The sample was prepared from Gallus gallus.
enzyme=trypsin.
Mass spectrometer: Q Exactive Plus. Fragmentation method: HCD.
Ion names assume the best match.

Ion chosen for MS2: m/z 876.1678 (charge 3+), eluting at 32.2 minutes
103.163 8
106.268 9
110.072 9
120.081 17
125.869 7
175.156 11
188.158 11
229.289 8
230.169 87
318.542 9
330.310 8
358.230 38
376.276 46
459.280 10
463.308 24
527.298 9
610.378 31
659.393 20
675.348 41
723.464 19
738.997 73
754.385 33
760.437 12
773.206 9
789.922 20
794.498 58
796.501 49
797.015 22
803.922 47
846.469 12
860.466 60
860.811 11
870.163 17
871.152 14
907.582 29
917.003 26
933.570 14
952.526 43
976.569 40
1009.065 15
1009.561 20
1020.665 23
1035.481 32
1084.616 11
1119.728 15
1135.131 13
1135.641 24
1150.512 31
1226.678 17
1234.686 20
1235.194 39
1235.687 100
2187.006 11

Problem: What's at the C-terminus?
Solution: Lysine [K].

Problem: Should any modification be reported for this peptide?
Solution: Yes: a TMT 6/10/11-plex tag on the N-terminus, a TMT 6/10/11-plex tag on K10 and a TMT 6/10/11-plex tag on K18.

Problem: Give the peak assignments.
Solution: y1 +K[TMT6plex] = 376.28 | y2 +S = 463.31 | y3 +F = 610.38 | y4 +L = 723.46 | y5 +A = 794.50 | y6 +I = 907.58 | y7 +L = 1020.67 | y8 +V = 1119.73 | y9^2 +K[TMT6plex] = 739.00 | y14^2 = 976.57 | y16^2 +TD = 1084.62 | y17^2 +T = 1135.13 | b1 +[TMT6plex]-Q = 358.23 | b2 +T = 459.28 | b4 +TD = 675.35 | b8 = 1035.48 | b9 +D = 1150.51 | b10^2 +K[TMT6plex] = 754.39 | b11^2 +V = 803.92 | b12^2 +L = 860.47 | b13^2 +I = 917.00 | b14^2 +A = 952.53 | b15^2 +L = 1009.07 | p-18^3 = 870.16 | F immonium = 120.08 | intact tag = 230.17 | b15^2 M+1 = 1009.56 | y17^2 M+1 = 1135.64

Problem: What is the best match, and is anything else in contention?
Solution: [TMT6plex]-QTTDSASDDK[TMT6plex]VLIALFSK[TMT6plex]
Est. probability: 0.99

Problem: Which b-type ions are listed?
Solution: b1, b2, b4, b8, b9, b10, b11, b12, b13, b14 and b15.